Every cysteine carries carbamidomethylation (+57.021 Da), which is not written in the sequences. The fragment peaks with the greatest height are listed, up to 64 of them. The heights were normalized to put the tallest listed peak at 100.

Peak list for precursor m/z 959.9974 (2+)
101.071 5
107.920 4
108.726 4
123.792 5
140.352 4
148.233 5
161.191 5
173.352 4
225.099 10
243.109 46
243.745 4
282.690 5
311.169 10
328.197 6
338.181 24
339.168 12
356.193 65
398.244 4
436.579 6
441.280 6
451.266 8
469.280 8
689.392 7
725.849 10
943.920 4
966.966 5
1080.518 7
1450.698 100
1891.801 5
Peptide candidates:
1. QNLIPCIEFDTVGAVSR (85%)
2. other (15%)
Theoretical neutral mass: 1917.9618 Da; Precursor mass error: +9.6 ppm; Intensity explained: 81%; Backbone bonds with an ion: 5 of 16; Precursor neutral mass: 1917.980 Da; Cleavage: one end was not made by the enzyme
Fragment assignments:
101.071 5 a1
107.920 4 none
108.726 4 none
123.792 5 none
140.352 4 none
148.233 5 none
161.191 5 none
173.352 4 none
225.099 10 b2-H2O
243.109 46 b2
243.745 4 none
282.690 5 none
311.169 10 none
328.197 6 a3
338.181 24 b3-H2O
339.168 12 b3-NH3
356.193 65 b3
398.244 4 none
436.579 6 none
441.280 6 a4
451.266 8 b4-H2O
469.280 8 b4
689.392 7 y7
725.849 10 y13^2+
943.920 4 none
966.966 5 none
1080.518 7 y10
1450.698 100 y13
1891.801 5 none

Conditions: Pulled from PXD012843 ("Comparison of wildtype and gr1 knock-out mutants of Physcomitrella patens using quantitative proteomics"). Sample from Physcomitrium patens. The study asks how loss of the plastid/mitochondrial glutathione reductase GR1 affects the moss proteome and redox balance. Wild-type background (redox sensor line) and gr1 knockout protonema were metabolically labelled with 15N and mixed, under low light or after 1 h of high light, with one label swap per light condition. Sample details: material: protonema; treatment: high light; time: 1 h; mixed genotypes: wild type background (plastid roGFP2 sensor line) and gr1 knockout. Digestion was done with trypsin. Mass spectrometer Q Exactive, fragmentation HCD.